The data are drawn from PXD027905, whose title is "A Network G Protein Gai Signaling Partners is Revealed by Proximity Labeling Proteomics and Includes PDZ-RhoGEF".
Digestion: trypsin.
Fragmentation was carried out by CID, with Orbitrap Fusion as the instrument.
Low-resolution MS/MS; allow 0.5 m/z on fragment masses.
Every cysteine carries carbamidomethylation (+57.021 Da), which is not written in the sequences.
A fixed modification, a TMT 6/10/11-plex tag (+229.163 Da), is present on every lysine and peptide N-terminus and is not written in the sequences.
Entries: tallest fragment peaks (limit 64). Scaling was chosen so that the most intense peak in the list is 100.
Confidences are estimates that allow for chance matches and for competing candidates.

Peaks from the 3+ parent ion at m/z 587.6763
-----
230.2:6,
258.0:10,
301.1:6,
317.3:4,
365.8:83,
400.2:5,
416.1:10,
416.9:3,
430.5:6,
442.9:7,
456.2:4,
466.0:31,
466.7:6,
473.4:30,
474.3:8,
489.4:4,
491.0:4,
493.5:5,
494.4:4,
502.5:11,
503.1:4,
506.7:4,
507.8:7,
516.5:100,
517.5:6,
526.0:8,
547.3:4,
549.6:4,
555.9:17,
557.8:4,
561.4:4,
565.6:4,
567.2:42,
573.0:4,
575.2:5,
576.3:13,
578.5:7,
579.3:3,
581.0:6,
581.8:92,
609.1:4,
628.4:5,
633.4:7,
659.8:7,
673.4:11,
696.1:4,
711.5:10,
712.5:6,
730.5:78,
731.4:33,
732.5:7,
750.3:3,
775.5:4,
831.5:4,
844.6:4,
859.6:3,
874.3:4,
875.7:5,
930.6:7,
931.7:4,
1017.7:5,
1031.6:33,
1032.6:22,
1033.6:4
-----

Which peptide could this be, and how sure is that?
IIQFQATPCPK
How sure: 99%

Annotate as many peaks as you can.
y2 = 473.4, y3 = 633.4, y4 = 730.5, y4 2+ = 365.8, y5 = 831.5, y5 2+ = 416.1, b5 = 859.6, b6 = 930.6, b6 2+ = 466.0, b7 = 1031.6, b7 2+ = 516.5, b8-H2O 2+ = 555.9, parent-H2O 3+ = 581.8, y2 isotope = 474.3, b6 isotope = 931.7, b7 isotope = 1032.6

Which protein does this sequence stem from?
Recombining binding protein suppressor of hairless (RBPJ, Q06330), residues 305 to 315.